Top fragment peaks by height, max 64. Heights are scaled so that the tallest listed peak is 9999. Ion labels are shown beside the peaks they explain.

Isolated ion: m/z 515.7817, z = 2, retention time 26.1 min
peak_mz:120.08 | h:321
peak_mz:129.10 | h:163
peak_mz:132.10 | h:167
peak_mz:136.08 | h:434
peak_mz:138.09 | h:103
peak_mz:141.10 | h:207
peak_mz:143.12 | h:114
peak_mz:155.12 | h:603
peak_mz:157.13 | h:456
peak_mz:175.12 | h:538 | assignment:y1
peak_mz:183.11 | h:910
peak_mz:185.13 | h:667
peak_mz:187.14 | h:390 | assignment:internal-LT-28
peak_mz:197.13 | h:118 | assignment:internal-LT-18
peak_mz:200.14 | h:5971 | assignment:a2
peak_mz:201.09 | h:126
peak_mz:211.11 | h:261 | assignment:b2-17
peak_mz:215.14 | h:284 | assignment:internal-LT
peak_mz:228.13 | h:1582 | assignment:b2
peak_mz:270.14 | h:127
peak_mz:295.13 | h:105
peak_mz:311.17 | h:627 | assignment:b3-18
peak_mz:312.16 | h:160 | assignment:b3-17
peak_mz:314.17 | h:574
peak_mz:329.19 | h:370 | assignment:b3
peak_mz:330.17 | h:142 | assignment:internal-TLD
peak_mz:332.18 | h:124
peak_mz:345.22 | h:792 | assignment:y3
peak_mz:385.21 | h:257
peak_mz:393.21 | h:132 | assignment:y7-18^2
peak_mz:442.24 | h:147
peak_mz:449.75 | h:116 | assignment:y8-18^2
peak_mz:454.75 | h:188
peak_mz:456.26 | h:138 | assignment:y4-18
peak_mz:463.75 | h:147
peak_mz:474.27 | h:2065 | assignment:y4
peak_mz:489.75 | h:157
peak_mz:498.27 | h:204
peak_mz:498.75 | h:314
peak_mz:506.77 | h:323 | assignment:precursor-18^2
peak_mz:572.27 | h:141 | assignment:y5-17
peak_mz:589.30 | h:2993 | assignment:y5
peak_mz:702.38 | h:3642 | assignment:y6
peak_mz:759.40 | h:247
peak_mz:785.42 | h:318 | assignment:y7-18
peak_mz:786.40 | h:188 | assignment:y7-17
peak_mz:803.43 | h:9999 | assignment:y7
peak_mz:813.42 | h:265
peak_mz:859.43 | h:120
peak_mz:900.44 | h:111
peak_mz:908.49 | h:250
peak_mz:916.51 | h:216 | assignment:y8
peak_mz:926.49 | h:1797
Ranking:
1) NLTLDEGLR | 0.99
Formula: C43H75N13O16 | Precursor error: +3.3 ppm | Protein: Polyribonucleotide nucleotidyltransferase (pnp, F0RB86) | Protein positions: 310-318 | Protein's organism: Cellulophaga lytica | Observed mass: 1029.549 Da | Residues whose order the peaks leave open: G7-L8

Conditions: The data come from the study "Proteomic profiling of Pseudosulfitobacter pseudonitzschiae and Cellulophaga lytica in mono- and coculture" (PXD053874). The study's record names Cellulophaga lytica and Pseudosulfitobacter pseudonitzschiae. Recorded for this sample: material: cells from agar colonies; medium: RMAR agar (1.2% agar). The sample was digested using trypsin. The measurements used Orbitrap Exploris 480 as the mass spectrometer and HCD for fragmentation.